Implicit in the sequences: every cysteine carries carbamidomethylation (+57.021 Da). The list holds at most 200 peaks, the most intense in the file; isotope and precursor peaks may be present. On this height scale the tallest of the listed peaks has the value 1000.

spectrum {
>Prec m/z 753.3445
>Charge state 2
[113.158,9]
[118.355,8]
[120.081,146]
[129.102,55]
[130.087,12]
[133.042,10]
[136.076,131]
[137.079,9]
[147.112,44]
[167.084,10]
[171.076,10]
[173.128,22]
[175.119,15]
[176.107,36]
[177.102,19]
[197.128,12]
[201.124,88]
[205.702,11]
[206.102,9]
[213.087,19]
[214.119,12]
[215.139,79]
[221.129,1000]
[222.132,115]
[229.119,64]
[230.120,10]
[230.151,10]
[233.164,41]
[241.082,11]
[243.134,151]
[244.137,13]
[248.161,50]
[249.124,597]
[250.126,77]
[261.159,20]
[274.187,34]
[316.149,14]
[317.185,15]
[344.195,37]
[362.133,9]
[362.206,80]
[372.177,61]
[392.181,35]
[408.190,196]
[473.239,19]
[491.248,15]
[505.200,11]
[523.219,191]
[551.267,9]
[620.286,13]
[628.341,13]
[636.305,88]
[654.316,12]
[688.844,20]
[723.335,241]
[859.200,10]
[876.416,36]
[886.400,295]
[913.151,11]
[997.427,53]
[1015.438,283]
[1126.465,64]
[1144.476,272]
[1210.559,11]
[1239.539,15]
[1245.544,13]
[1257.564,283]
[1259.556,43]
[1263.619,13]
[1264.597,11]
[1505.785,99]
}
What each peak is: 147.11: y1 +K, 248.16: y2 +T, 408.19: y3 +C, 523.22: y4 +D, 636.31: y5 +L, 723.34: y6 +S, 886.40: y7 +Y, 1015.44: y8 +E, 1144.48: y9 +E, 1257.56: y10 +L, 249.12: b2 +TF, 362.21: b3 +L, 491.25: b4 +E, 620.29: b5 +E, 129.10: y1-18, 130.09: y1-17, 230.15: y2-18, 505.20: y4-18, 997.43: y8-18, 1126.47: y9-18, 1239.54: y10-18, 344.20: b3-18, 473.24: b4-18, 221.13: a2, 173.13: internal SL-28, 201.12: internal SL, 215.14: internal LE-28, 229.12: internal LD, 233.16: internal FL-28, 243.13: internal LE, 261.16: internal FL, 316.15: internal SLD, 372.18: internal LEE, 120.08: imm F, 133.04: imm C(cam), 136.08: imm Y, 137.08: imm Y 13C, 222.13: a2 13C, 230.12: internal LD 13C, 244.14: internal LE 13C, 250.13: b2 13C
First choice: TFLEEYSLDCTK (99%)
Modifications: only the fixed ones | Molecular formula: C66H100N14O24S | Precursor mass error: -0.7 ppm | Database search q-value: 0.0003 | Protein: Gamma-glutamylcyclotransferase family protein (NEMVEDRAFT_v1g247277, A7STA6) | Species: Nematostella vectensis | Order not fixed by the main ion series: T1-F2

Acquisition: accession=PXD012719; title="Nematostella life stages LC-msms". Sample from Nematostella vectensis. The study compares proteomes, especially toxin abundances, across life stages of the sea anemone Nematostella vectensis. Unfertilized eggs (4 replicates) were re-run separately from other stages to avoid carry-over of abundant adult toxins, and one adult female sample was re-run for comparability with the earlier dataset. Digestion protease: trypsin. For these measurements the instrument was Q Exactive. Fragments with a clear isotope pattern were recalculated as singly charged ions.